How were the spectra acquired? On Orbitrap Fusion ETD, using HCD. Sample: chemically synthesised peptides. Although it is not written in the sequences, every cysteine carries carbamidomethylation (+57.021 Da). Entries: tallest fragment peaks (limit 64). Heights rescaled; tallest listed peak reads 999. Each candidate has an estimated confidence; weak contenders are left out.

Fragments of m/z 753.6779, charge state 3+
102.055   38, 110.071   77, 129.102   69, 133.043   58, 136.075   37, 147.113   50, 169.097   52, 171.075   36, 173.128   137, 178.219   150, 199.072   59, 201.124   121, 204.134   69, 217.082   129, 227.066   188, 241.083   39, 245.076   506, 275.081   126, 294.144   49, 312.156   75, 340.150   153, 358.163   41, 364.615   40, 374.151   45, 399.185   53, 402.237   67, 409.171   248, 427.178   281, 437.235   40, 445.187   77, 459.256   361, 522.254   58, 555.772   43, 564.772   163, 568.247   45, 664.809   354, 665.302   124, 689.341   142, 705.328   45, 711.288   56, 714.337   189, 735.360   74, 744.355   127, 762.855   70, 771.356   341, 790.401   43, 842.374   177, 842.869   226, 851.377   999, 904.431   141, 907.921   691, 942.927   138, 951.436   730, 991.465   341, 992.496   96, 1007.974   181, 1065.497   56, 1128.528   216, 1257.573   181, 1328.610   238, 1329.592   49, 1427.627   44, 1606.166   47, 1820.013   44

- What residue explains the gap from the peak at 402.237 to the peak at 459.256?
  Subtraction gives 57.019, which matches the residue mass of glycine (G) (57.021).

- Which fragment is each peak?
  y_1+ +K (147.113) | y_2+ +G (204.134) | y_4+ +PT (402.237) | y_5+ +G (459.256) | y_7+ +TE (689.341) | y_8+ +T (790.401) | y_9+ +N (904.431) | y_10+ +S (991.465) | y_11+ +H (1128.528) | y_11++ (564.772) | y_12+ +E (1257.573) | y_13+ +A (1328.610) | y_13++ (664.809) | y_14++ +V (714.337) | y_15++ +N (771.356) | y_16++ +C (851.377) | y_17++ +L (907.921) | y_18++ +S (951.436) | y_19++ +L (1007.974) | y_20++ +D (1065.497) | b_2+ +ED (245.076) | b_3+ +L (358.163) | b_4+ +S (445.187) | y_1-H2O+ (129.102) | y_11-H2O++ (555.772) | y_14-H2O++ (705.328) | y_15-NH3++ (762.855) | y_16-H2O++ (842.374) | y_16-NH3++ (842.869) | y_18-NH3++ (942.927) | b_2-H2O+ (227.066) | b_3-H2O+ (340.150) | b_4-H2O+ (427.178) | a_1+ (102.055) | a_2+ (217.082) | int(LS-CO) (173.128) | int(LS) (201.124) | int(CN) (275.081) | int(CNV) (374.151) | immonium H (110.071) | immonium C(cam) (133.043) | y_13++ isotope (665.302) | y_13+ isotope (1329.592)

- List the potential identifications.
  * EDLSLCNVAEHSNTTEGPTGK (99%)